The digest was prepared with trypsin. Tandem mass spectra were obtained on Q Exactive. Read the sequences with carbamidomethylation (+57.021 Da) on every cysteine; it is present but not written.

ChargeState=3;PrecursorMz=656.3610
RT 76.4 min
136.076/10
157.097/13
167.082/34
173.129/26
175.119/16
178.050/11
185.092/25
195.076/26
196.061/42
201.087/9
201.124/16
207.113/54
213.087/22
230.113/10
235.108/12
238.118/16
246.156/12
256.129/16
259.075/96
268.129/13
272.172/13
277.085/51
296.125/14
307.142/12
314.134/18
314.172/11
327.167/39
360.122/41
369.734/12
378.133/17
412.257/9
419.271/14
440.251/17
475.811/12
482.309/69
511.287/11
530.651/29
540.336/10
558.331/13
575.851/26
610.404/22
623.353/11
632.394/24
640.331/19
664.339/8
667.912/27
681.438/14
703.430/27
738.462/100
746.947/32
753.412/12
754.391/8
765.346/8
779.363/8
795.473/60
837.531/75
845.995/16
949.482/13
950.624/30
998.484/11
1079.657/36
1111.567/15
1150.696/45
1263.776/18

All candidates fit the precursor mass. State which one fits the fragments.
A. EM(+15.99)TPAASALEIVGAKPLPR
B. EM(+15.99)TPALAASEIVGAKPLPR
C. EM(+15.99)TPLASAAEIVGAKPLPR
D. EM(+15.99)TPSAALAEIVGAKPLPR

The answer is EM(+15.99)TPSAALAEIVGAKPLPR, option D.

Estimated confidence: 0.99
Ion assignments: 175.12 = y1, 272.17 = y2, 482.31 = y4, 610.40 = y5, 681.44 = y6, 738.46 = y7, 369.73 = y7^2, 837.53 = y8, 419.27 = y8^2, 950.62 = y9, 475.81 = y9^2, 1079.66 = y10, 540.34 = y10^2, 1150.70 = y11, 575.85 = y11^2, 1263.78 = y12, 632.39 = y12^2, 667.91 = y13^2, 703.43 = y14^2, 746.95 = y15^2, 795.47 = y16^2, 530.65 = y16^3, 846.00 = y17^2, 277.09 = b2, 378.13 = b3, 213.09 = b2-CH4SO, 259.08 = b2-H2O, 314.13 = b3-CH4SO, 360.12 = b3-H2O, 157.10 = VG internal, 167.08 = PS-H2O internal, 185.09 = PS internal, 201.09 = AE internal, 230.11 = SAA internal, 238.12 = PSA-H2O internal, 256.13 = PSA internal, 314.17 = LAE internal, 327.17 = PSAA internal, 440.25 = PSAAL internal, 511.29 = PSAALA internal